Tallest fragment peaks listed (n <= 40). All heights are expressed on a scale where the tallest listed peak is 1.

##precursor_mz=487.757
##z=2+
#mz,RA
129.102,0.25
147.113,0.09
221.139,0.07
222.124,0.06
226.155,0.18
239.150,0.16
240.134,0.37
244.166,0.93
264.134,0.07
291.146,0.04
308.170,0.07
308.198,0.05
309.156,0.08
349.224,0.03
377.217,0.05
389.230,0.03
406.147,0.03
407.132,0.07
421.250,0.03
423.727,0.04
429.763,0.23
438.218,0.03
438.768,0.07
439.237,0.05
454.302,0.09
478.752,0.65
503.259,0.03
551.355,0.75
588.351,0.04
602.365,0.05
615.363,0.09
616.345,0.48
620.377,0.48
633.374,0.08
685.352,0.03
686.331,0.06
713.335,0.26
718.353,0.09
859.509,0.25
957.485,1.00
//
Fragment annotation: y1 +K 147.113, y2 +P 244.166, y4 +PL 454.302, y5 +P 551.355, y6 +S(+79.97) 718.353, y7 2+ +K 423.727, y1-H2O 129.102, y2-H2O 226.155, y6-H3PO4 620.377, b2-H2O 239.150, b2-NH3 240.134, b3-H2O 406.147, b3-NH3 407.132, b6-H3PO4 633.374, b6-H2O 713.335, prec-H3PO4 2+ 438.768, prec-H2O 2+ 478.752, internal-PPL 308.198
Leading candidate: QKS(+79.97)PPLPK
ID confidence: secure
Mods: phosphorylation on S3
Monoisotopic mass: 973.4998 Da
Share of listed intensity explained: 62%
Observed mass: 973.499 Da

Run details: The analysed material came from Exaiptasia diaphana. Experimental condition: material: whole anemones; extract: TiO2 phosphopeptide enrichment after high pH fractionation. Protease for the digest: trypsin. Multiply charged fragments may be listed at their singly charged m/z, since the data were charge-deconvoluted.